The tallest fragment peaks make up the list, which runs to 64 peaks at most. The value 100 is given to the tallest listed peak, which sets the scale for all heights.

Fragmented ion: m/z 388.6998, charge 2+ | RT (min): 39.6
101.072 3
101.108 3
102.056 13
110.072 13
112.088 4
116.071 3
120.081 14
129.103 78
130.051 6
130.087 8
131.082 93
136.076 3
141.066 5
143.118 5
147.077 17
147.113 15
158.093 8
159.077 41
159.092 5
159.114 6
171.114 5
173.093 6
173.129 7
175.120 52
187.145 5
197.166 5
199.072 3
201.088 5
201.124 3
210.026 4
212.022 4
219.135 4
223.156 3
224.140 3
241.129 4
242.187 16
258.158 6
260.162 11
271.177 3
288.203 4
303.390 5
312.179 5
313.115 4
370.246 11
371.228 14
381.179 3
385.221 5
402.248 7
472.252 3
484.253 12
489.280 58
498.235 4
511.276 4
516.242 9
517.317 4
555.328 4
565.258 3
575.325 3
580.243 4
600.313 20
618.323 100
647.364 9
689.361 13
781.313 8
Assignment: SAESNLR
Certainty: near certain
PTMs: none
Chemical formula: C30H53N11O13
Precursor mass error: +3.4 ppm
Share of listed intensity explained: 54%
Cleavages seen: 6 of 6
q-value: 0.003
Source protein: Mitochondrial import inner membrane translocase subunit Tim16 (blp, Q9VF08)
Species: Drosophila melanogaster
Order not shown by the fragments: none
Assigned peaks: {"618.323": "y5", "131.082": "a2", "489.280": "y4", "175.120": "y1", "159.077": "b2", "600.313": "y5-H2O", "102.056": "imm E", "689.361": "y6", "158.093": "y1-NH3", "402.248": "y3", "173.093": "internal-AE-CO", "201.088": "internal-AE", "385.221": "y3-NH3", "141.066": "b2-H2O", "288.203": "y2", "112.088": "imm R-NH3", "271.177": "y2-NH3", "472.252": "y4-NH3"}

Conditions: Sample origin: Drosophila melanogaster. The proteins had been digested by trypsin. Frag. method: HCD.